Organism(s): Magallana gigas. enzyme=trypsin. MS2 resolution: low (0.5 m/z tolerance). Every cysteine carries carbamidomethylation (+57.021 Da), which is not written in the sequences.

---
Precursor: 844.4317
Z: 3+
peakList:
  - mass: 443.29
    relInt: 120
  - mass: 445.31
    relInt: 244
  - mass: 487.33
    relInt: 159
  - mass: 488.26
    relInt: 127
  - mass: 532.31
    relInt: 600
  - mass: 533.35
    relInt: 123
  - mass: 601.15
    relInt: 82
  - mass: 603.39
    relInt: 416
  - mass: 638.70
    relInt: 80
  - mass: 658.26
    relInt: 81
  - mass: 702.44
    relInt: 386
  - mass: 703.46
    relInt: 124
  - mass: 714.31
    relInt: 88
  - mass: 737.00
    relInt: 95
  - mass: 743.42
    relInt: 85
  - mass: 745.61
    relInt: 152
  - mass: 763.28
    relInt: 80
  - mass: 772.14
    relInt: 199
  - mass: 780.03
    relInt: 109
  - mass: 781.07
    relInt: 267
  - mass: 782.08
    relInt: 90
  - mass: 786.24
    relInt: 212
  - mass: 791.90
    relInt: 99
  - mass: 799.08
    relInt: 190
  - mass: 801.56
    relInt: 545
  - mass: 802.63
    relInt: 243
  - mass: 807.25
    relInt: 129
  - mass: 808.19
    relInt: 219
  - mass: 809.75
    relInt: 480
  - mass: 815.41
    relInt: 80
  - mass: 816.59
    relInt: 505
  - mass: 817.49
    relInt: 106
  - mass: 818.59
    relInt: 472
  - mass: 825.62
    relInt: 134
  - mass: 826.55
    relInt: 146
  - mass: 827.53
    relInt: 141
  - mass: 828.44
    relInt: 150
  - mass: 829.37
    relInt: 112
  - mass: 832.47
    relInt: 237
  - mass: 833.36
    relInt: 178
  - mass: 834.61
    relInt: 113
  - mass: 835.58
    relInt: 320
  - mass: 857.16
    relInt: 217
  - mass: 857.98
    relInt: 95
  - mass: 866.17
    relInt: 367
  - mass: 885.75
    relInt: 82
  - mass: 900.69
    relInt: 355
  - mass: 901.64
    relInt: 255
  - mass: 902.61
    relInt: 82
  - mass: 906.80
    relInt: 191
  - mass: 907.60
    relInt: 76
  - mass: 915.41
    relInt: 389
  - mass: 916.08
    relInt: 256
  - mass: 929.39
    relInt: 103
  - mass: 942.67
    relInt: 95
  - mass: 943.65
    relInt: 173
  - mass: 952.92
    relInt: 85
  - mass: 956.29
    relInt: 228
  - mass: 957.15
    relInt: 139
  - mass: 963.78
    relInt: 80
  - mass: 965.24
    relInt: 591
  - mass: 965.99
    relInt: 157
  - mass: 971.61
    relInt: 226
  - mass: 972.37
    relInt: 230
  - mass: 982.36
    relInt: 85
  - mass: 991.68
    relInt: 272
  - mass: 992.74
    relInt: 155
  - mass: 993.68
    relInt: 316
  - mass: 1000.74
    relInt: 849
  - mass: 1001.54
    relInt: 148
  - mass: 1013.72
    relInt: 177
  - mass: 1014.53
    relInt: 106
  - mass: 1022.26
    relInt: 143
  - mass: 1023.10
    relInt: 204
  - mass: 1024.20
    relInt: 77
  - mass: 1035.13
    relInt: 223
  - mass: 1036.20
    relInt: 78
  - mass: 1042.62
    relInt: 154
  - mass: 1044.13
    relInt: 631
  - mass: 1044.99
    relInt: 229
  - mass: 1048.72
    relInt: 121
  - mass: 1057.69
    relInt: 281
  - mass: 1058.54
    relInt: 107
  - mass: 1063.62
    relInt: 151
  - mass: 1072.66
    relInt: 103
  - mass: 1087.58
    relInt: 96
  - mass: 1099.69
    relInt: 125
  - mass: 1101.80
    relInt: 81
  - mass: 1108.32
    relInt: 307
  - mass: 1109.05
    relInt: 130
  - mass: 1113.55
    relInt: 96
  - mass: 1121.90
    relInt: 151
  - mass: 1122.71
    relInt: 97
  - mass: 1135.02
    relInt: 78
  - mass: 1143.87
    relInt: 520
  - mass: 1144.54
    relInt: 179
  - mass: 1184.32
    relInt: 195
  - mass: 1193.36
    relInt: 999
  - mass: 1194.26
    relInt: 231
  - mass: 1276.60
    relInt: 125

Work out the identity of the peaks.
445.31 y5
532.31 y6
603.39 y7
702.44 y8
801.56 y9
900.69 y10
971.61 y11
1042.62 y12
965.99 y22++
443.29 b5
745.61 b17++
781.07 b18++
816.59 b19++
866.17 b20++
915.41 b21++
965.24 b22++
1000.74 b23++
1044.13 b24++
1072.66 b25++
1108.32 b26++
1143.87 b27++
1193.36 b28++
815.41 a10
533.35 y6 iso1
703.46 y8 iso1
802.63 y9 iso1
901.64 y10 iso1

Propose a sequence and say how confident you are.
KGGTVSAGNASGVCDGAAAVVVASGAAVK - secure